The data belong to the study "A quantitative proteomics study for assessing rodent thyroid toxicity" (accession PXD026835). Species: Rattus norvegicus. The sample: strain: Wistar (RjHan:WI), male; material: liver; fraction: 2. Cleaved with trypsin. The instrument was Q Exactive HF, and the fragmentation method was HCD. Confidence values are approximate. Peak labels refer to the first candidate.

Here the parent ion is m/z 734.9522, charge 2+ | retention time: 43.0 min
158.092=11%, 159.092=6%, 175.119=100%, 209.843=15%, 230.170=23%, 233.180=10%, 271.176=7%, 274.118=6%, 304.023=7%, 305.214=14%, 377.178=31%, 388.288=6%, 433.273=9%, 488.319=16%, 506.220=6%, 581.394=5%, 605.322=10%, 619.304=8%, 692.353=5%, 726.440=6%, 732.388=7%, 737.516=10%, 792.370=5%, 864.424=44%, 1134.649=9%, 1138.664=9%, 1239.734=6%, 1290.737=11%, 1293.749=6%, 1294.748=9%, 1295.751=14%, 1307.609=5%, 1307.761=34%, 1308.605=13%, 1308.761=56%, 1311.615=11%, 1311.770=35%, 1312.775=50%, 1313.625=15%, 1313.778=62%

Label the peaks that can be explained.
158.092 (y1-NH3); 175.119 (y1); 305.214 (intact tag); 377.178 (y3); 506.220 (y4); 619.304 (y5); 726.440 (precursor-NH3^2); 732.388 (y6); 737.516 (b1)

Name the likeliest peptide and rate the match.
(+304.21)-K(+304.21)ILESDR
Match confidence: high, 99%
Not ruled out: none in contention
Probably co-isolated: (+304.21)-QGDSC(+57.02)ESIIR/2 at m/z 734.87, with 488.319 (y4); 605.322 (b3); 692.353 (b4); 864.424 (y7)